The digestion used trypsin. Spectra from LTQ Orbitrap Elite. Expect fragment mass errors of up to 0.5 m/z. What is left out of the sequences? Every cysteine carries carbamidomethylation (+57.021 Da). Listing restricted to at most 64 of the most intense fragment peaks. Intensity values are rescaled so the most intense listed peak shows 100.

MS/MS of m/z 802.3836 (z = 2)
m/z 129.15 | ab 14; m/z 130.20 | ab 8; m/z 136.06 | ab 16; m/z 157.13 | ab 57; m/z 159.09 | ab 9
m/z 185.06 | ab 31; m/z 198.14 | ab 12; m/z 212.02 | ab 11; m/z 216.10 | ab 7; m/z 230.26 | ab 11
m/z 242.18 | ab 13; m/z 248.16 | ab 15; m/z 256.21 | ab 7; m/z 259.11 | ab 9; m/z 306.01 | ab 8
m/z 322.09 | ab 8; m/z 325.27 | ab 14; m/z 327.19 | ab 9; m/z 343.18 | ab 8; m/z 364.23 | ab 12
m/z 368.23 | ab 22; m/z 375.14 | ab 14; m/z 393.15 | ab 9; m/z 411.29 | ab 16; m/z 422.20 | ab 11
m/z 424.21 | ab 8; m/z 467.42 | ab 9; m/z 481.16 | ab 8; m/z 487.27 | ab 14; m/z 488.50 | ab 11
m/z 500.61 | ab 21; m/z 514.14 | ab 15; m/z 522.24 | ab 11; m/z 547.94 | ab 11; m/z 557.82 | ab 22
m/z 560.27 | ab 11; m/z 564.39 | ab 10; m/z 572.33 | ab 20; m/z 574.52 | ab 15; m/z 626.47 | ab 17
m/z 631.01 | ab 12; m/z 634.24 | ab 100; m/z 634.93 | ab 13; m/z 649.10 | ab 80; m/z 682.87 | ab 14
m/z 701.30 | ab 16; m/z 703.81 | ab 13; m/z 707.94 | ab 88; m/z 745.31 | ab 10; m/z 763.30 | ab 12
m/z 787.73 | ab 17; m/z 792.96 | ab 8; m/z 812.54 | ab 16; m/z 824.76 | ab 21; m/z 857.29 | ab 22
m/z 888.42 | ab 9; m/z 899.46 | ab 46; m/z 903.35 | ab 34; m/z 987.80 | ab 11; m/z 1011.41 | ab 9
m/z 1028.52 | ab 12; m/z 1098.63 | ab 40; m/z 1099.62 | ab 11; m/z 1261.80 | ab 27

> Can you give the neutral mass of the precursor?
Computed: 1602.753 Da. Method: (m/z − 1.00728) × 2.

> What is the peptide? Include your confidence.
  AIGTYAQSGESQYTK (0.99)

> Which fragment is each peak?
129.15 y1-H2O | 136.06 imm. Y | 157.13 a2 | 185.06 b2 | 230.26 y2-H2O | 242.18 b3 | 248.16 y2 | 325.27 b4-H2O | 343.18 b4 | 411.29 y3 | 522.24 y4-NH3 | 626.47 y5 | 812.54 y7 | 899.46 y8 | 1098.63 y10 | 1099.62 y10+i | 1261.80 y11

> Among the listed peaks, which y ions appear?
y2, y3, y5, y7, y8, y10 and y11.

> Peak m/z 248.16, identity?
m/z 248.16, ion y2, the last 2 residues (TK), charge 1+.

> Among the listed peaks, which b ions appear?
b2, b3 and b4.

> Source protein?
alkaline phosphatase (FOXG_01527, A0A0J9WH67), residues 515 to 529.